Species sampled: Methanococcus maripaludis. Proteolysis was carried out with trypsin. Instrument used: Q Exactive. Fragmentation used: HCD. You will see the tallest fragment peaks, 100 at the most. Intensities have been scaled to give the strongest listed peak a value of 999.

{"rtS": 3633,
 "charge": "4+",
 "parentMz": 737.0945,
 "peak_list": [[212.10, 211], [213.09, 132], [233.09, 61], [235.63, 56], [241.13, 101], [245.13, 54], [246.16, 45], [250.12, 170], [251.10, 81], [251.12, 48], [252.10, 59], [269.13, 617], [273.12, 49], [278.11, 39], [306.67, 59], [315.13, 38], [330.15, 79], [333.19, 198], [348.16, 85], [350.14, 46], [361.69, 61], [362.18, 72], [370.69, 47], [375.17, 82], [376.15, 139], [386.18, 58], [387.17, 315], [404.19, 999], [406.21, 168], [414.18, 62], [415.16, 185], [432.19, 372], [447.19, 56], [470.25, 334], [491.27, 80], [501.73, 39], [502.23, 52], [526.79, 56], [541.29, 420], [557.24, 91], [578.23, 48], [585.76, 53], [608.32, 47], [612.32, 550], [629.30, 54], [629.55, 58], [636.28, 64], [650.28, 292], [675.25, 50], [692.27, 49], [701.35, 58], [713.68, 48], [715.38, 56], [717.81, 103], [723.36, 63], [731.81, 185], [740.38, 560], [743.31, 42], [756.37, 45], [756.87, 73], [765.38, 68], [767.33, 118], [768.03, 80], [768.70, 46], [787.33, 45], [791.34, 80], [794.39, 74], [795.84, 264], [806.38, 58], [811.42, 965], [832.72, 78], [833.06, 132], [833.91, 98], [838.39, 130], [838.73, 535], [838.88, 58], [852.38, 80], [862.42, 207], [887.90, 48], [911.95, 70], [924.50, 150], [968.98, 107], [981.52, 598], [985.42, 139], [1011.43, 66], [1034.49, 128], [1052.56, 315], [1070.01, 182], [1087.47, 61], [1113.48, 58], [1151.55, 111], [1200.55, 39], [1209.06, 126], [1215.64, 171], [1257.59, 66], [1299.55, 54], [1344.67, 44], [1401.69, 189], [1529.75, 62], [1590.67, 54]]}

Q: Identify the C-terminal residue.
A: R, that is, arginine.

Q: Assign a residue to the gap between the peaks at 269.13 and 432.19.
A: Measured gap 163.06 versus residue mass 163.06: a match to tyrosine (Y).

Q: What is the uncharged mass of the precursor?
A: It is 2944.349 Da, since (m/z − 1.00728) × 4 gives that value.

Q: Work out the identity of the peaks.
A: y2 +AR = 246.16 | y3 +S = 333.19 | y4 +H = 470.25 | y4^2+ = 235.63 | y5 +A = 541.29 | y6 +A = 612.32 | y6^2+ = 306.67 | y7 +Q = 740.38 | y7^2+ = 370.69 | y8 +A = 811.42 | y8^2+ = 406.21 | y9 +I = 924.50 | y10 +G = 981.52 | y10^2+ = 491.27 | y11 +A = 1052.56 | y11^2+ = 526.79 | y12 +Y = 1215.64 | y12^2+ = 608.32 | y13 +E = 1344.67 | y14 +G = 1401.69 | y14^2+ = 701.35 | y15 +Q = 1529.75 | y15^2+ = 765.38 | y16^2+ +H = 833.91 | y17^2+ +G = 862.42 | y18^2+ +V = 911.95 | y19^2+ +N = 968.98 | y20^2+ +M = 1034.49 | y21^2+ +A = 1070.01 | y21^3+ = 713.68 | y22^2+ +Y = 1151.55 | y22^3+ = 768.03 | y23^2+ +N[+0.9840] = 1209.06 | y23^3+ = 806.38 | y24^2+ +P = 1257.59 | y24^3+ = 838.73 | b3 +GPN = 269.13 | b4 +Y = 432.19 | b19^2+ = 1011.43 | y7-18^2+ = 361.69 | y7-17^2+ = 362.18 | y8-17 = 794.39 | y15-18^2+ = 756.37 | y15-17^2+ = 756.87 | y23-17^2+ = 1200.55 | b3-18 = 251.12 | b3-17 = 252.10 | b4-18 = 414.18 | b4-17 = 415.16 | a3 = 241.13 | a4 = 404.19 | internal-PN = 212.10 | internal-PN[+0.9840] = 213.09 | internal-NY-28 = 250.12 | internal-NY = 278.11 | internal-QGE = 315.13 | internal-N[+0.9840]YA = 350.14 | internal-PNY = 375.17 | internal-YPN[+0.9840] = 376.15 | internal-PN[+0.9840]YA = 447.19 | internal-PN[+0.9840]YAM = 578.23 | internal-PN[+0.9840]YAMN = 692.27

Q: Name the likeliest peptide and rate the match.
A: GPNYPN[+0.9840]YAMNVGHQGEYAGIAQAAHSAR
Posterior probability: 98%
Close rivals: none

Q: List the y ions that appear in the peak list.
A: y2, y3, y4, y5, y6, y7, y8, y9, y10, y11, y12, y13, y14, y15, y16, y17, y18, y19, y20, y21, y22, y23 and y24.